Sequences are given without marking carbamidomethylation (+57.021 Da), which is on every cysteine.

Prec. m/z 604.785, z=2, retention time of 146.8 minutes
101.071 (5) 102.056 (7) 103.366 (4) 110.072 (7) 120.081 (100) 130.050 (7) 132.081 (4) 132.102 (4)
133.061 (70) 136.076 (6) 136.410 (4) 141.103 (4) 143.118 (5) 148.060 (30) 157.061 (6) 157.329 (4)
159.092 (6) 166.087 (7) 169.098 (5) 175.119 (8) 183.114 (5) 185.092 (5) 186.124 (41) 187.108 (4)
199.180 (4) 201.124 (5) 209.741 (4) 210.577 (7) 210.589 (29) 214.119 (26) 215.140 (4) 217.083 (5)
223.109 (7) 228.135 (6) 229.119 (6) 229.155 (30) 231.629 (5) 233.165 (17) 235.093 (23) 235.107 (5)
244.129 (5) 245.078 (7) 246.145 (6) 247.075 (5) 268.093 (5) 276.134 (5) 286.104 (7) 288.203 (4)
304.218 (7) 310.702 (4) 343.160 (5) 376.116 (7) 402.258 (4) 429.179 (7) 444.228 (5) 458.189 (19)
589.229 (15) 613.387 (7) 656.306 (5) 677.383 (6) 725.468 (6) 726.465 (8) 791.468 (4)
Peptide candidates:
* NVEDMVQFIN (very strong, 99%)
Mods: none
Share of listed intensity explained: 49%
Cleavages seen: 6 of 9
Source protein: Protein disulfide-isomerase TMX3 (TMX3, Q96JJ7)
Organism: Homo sapiens
Order not fixed by the main ion series: N1-V2, V6-F8
Peak assignments: [(120.081, "imm(F)"), (133.061, "y1"), (186.124, "a2"), (214.119, "b2"), (458.189, "b4"), (589.229, "b5"), (102.056, "imm(E)"), (376.116, "internal EDM"), (245.078, "internal ED"), (228.135, "y2-H2O"), (229.119, "y2-NH3"), (246.145, "y2"), (276.134, "internal QF"), (217.083, "internal ED-CO"), (101.071, "imm(Q)"), (343.160, "b3"), (247.075, "internal DM")]

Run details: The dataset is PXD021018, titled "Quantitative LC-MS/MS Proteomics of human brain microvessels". The biological source of the sample is Homo sapiens. Experimental condition: material: brain microvessels; extract: tryptic peptides (FASP). Enzyme used for proteolysis: trypsin. Mass spectrometer: Q Exactive HF. Fragmentation method: HCD.